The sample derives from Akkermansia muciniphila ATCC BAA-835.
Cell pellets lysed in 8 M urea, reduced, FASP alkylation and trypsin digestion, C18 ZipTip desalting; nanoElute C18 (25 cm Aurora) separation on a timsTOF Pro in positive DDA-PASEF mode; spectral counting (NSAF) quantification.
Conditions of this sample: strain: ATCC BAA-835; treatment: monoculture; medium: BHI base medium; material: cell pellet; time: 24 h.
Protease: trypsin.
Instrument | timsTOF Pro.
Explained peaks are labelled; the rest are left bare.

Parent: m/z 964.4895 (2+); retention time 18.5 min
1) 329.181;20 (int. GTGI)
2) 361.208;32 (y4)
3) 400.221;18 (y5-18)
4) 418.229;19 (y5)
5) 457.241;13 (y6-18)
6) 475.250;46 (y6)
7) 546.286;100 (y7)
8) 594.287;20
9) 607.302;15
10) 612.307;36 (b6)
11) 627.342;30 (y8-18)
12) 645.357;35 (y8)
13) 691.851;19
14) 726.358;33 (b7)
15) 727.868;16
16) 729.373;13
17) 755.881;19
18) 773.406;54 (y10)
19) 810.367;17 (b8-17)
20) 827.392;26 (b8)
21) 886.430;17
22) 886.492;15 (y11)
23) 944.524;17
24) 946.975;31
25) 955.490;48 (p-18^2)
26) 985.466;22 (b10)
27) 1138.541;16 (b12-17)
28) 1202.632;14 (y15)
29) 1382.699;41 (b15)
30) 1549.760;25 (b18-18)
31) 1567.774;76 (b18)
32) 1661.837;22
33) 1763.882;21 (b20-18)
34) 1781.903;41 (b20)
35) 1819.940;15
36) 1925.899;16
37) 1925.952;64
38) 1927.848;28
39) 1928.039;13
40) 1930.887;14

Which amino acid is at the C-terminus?
A, that is, alanine.

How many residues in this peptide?
22 residues in total.

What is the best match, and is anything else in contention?
IQANNANTGTGIGAVAGGLTGA
Probability correct: 99%

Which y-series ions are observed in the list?
y4, y5, y6, y7, y8, y10, y11 and y15.

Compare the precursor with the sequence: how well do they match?
The computed m/z is 964.4952; the error is therefore -5.9 ppm.

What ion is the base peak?
The ion observed at m/z 546.286 is y7. It represents the last 7 residues (AGGLTGA), charge 1+.